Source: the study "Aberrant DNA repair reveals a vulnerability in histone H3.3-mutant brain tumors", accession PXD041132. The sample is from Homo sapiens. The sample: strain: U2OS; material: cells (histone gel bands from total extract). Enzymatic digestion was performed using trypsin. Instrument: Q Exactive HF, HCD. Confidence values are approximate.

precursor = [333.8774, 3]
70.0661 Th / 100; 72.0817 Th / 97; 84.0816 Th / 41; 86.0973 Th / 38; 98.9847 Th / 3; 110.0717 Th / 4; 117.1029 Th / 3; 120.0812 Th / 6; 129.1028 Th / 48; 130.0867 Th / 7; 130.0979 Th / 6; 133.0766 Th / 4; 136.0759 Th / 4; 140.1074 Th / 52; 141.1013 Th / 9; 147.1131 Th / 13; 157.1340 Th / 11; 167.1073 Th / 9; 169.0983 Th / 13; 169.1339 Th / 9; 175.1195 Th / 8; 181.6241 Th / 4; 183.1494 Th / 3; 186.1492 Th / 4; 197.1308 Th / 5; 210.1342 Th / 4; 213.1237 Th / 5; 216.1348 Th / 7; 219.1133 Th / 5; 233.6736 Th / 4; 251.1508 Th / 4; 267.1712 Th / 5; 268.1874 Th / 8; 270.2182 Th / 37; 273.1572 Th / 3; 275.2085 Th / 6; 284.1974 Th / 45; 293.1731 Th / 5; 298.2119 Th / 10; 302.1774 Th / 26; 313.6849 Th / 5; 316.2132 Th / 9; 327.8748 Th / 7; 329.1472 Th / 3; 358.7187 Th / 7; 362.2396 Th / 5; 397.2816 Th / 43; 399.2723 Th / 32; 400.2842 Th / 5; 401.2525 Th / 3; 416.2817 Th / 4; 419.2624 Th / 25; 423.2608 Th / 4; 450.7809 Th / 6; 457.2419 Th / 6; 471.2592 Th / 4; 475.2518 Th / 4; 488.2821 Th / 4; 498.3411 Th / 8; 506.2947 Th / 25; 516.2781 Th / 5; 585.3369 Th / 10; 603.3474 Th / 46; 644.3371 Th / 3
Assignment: VK(+56.03)LPSGSKK [probable]
Precursor error: -2.1 ppm
Share of listed intensity explained: 73%
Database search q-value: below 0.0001
Species: Homo sapiens
Marked peaks: 147.1131 y1, 275.2085 y2, 362.2396 y3, 181.6241 y3^2+, 419.2624 y4, 210.1342 y4^2+, 506.2947 y5, 603.3474 y6, 302.1774 y6^2+, 358.7187 y7^2+, 450.7809 y8^2+, 284.1974 b2, 397.2816 b3, 129.1028 y1-H2O, 130.0867 y1-NH3, 401.2525 y4-H2O, 488.2821 y5-H2O, 585.3369 y6-H2O, 293.1731 y6-H2O^2+, 267.1712 b2-NH3, 327.8748 precursor-H2O^3+, 216.1348 internal-SK, 270.2182 internal-K(+56.03)L-CO, 273.1572 internal-GSK, 298.2119 internal-K(+56.03)L, 329.1472 internal-PSGS, 457.2419 internal-PSGSK, 70.0661 immonium P, 72.0817 immonium V, 84.0816 immonium K-NH3, 86.0973 immonium L/I